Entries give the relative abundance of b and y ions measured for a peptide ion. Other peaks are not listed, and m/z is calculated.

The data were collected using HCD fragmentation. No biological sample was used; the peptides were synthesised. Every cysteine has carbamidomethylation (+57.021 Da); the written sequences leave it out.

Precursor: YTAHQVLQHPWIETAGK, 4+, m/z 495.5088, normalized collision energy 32
m/z 147.113: 23 = y1
m/z 204.134: 33 = y2
m/z 265.118: 6 = b2
m/z 275.171: 11 = y3
m/z 376.219: 25 = y4
m/z 451.243: 100 = y8^2
m/z 473.214: 5 = b4
m/z 505.262: 27 = y5
m/z 519.772: 11 = y9^2
m/z 539.775: 9 = b9^2
m/z 548.627: 42 = y14^3
m/z 572.306: 13 = y15^3
m/z 605.988: 31 = y16^3
m/z 618.346: 42 = y6
m/z 640.343: 14 = y11^2
m/z 681.341: 7 = b11^2
m/z 689.878: 12 = y12^2
m/z 753.907: 16 = y13^2
m/z 802.404: 6 = b13^2
m/z 804.425: 30 = y7
m/z 813.425: 6 = b7
m/z 822.436: 9 = y14^2
m/z 901.478: 56 = y8
m/z 941.484: 13 = b8
m/z 1038.537: 6 = y9

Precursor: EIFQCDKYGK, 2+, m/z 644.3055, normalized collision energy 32
m/z 147.113: 20 = y1
m/z 204.134: 50 = y2
m/z 243.134: 67 = b2
m/z 367.198: 43 = y3
m/z 385.679: 2 = y6^2
m/z 390.202: 6 = b3
m/z 449.708: 15 = y7^2
m/z 495.293: 36 = y4
m/z 518.261: 3 = b4
m/z 523.242: 100 = y8^2
m/z 579.784: 14 = y9^2
m/z 610.320: 27 = y5
m/z 770.350: 95 = y6
m/z 793.319: 2 = b6
m/z 898.409: 38 = y7
m/z 921.413: 1 = b7
m/z 1045.477: 79 = y8
m/z 1084.477: 4 = b8
m/z 1141.498: 4 = b9
m/z 1158.561: 1 = y9

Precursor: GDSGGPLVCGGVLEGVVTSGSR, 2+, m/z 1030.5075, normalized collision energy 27
m/z 175.119: 3 = y1
m/z 319.172: 3 = y3
m/z 374.131: 2 = b5
m/z 406.204: 6 = y4
m/z 507.252: 14 = y5
m/z 584.267: 15 = b7
m/z 606.321: 15 = y6
m/z 683.336: 29 = b8
m/z 762.410: 23 = y8
m/z 843.367: 8 = b9
m/z 843.946: 23 = y17^2
m/z 872.457: 7 = y18^2
m/z 891.453: 14 = y9
m/z 900.967: 3 = y19^2
m/z 944.483: 3 = y20^2
m/z 1004.537: 22 = y10
m/z 1056.478: 6 = b12
m/z 1160.627: 12 = y12
m/z 1217.648: 33 = y13
m/z 1377.679: 100 = y14
m/z 1476.748: 25 = y15
m/z 1686.884: 2 = y17

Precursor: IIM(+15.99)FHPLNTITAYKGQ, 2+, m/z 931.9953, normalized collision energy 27
m/z 147.076: 5 = y1
m/z 204.098: 7 = y2
m/z 227.175: 12 = b2
m/z 332.193: 100 = y3
m/z 374.211: 43 = b3
m/z 495.256: 45 = y4
m/z 521.279: 18 = b4
m/z 542.286: 9 = b9^2
m/z 598.828: 7 = b10^2
m/z 649.352: 17 = b11^2
m/z 658.338: 80 = b5
m/z 667.341: 39 = y6
m/z 671.859: 11 = y12^2
m/z 684.871: 14 = b12^2
m/z 745.394: 7 = y13^2
m/z 755.391: 3 = b6
m/z 766.403: 7 = b13^2
m/z 780.425: 7 = y7
m/z 818.911: 32 = y14^2
m/z 830.450: 9 = b14^2
m/z 858.961: 53 = b15^2
m/z 868.475: 13 = b7
m/z 875.453: 9 = y15^2
m/z 881.473: 6 = y8
m/z 982.518: 9 = b8
m/z 995.516: 10 = y9
m/z 1083.566: 13 = b9
m/z 1108.600: 4 = y10
m/z 1196.650: 24 = b10
m/z 1205.652: 96 = y11
m/z 1297.697: 16 = b11
m/z 1342.711: 16 = y12
m/z 1368.734: 48 = b12
m/z 1489.780: 8 = y13
m/z 1531.798: 61 = b13
m/z 1636.815: 3 = y14
m/z 1659.893: 2 = b14

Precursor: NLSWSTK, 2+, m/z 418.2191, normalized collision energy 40
m/z 147.113: 79 = y1
m/z 228.134: 14 = b2
m/z 248.160: 67 = y2
m/z 335.193: 100 = y3
m/z 521.272: 19 = y4
m/z 608.304: 42 = y5
m/z 721.388: 3 = y6

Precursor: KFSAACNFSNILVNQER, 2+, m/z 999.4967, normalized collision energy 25
m/z 175.119: 36 = y1
m/z 432.220: 19 = y3
m/z 505.277: 37 = b5
m/z 546.263: 100 = y4
m/z 645.331: 51 = y5
m/z 665.308: 19 = b6
m/z 758.416: 81 = y6
m/z 861.915: 16 = y15^2
m/z 871.500: 21 = y7
m/z 926.419: 36 = b8
m/z 935.449: 73 = y16^2
m/z 985.543: 15 = y8
m/z 1072.575: 54 = y9
m/z 1219.643: 33 = y10
m/z 1240.578: 41 = b11
m/z 1333.686: 20 = y11
m/z 1353.662: 15 = b12
m/z 1452.730: 52 = b13
m/z 1493.717: 54 = y12
m/z 1564.754: 17 = y13